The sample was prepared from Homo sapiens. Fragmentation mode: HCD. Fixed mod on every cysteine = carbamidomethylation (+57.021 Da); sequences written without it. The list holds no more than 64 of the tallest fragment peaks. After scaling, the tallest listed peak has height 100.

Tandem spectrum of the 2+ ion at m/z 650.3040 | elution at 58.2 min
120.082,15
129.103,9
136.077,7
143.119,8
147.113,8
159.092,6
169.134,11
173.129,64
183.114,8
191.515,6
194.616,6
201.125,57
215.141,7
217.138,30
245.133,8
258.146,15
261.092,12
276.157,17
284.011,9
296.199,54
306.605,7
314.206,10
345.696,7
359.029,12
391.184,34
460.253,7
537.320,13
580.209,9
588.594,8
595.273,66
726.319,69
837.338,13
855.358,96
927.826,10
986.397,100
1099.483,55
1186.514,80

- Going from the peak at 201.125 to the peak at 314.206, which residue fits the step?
  Taking the difference yields 113.081, in agreement with leucine or isoleucine (L/I), residue mass 113.084.

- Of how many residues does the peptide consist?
  The peptide has 11 residues.

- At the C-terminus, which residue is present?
  Lysine, symbol K.

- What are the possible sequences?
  {"ISLMEMGFDEK": "99%"}

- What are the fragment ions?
  147.11: y1 +K, 276.16: y2 +E, 391.18: y3 +D, 595.27: y5 +GF, 726.32: y6 +M, 855.36: y7 +E, 986.40: y8 +M, 1099.48: y9 +L, 1186.51: y10 +S, 201.13: b2 +IS, 314.21: b3 +L, 129.10: y1-H2O, 258.15: y2-H2O, 837.34: y7-H2O, 183.11: b2-H2O, 296.20: b3-H2O, 173.13: a2, 217.14: internal LM-CO, 245.13: internal LM, 261.09: internal ME, 120.08: Imm-F

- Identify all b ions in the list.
  b2 and b3.